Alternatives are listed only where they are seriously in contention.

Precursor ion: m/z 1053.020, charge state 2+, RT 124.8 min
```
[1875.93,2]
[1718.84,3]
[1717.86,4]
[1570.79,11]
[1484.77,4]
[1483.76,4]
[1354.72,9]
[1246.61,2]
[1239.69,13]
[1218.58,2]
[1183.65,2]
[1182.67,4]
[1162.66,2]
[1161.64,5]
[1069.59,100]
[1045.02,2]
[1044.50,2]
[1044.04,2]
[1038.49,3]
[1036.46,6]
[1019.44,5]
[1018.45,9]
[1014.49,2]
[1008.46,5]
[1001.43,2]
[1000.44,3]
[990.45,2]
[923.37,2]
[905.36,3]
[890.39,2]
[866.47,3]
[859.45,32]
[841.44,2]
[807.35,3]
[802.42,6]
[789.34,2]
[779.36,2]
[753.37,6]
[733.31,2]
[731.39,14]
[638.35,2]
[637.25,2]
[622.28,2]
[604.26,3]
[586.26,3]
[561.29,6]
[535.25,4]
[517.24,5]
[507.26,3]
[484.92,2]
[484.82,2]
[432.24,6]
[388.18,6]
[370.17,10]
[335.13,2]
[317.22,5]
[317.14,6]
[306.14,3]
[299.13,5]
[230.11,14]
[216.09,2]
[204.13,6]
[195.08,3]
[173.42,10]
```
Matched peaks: 204.13 -> y2 | 317.22 -> y3 | 432.24 -> y4 | 561.29 -> y5 | 731.39 -> y7 | 802.42 -> y8 | 859.45 -> y9 | 1069.59 -> y11 | 1182.67 -> y12 | 1239.69 -> y13 | 1354.72 -> y14 | 1483.76 -> y15 | 1570.79 -> y16 | 1717.86 -> y17 | 1875.93 -> y19 | 230.11 -> b2 | 317.14 -> b3 | 388.18 -> b4 | 535.25 -> b5 | 622.28 -> b6 | 923.37 -> b9 | 1036.46 -> b10 | 841.44 -> y9-H2O | 299.13 -> b3-H2O | 370.17 -> b4-H2O | 517.24 -> b5-H2O | 733.31 -> b7-H2O | 905.36 -> b9-H2O | 1018.45 -> b10-H2O | 507.26 -> a5 | 1008.46 -> a10 | 1044.50 -> p-NH3++ | 306.14 -> internal SAF | 1484.77 -> y15 13C
Suggested sequence: TQSAFSEDGLPIGAGLEDLGK
Match confidence: confident, 99%
PTMs: none; Monoisotopic mass: 2104.0324 Da; Explained intensity: 79%; Cleavages seen: 16 of 20; Protein: NIF system FeS cluster assembly NifU N-terminal domain-containing protein (CLOSTASPAR_01820, C0CXU5); Species: [Clostridium] asparagiforme; Order not shown by the fragments: T1-Q2, P11-I12, G15-L16, G20-K21

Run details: Sample details: material: cell lysate; treatment: vehicle (DMSO); time: 4 h. Proteins were proteolysed with trypsin. Spectrometer: Orbitrap Fusion.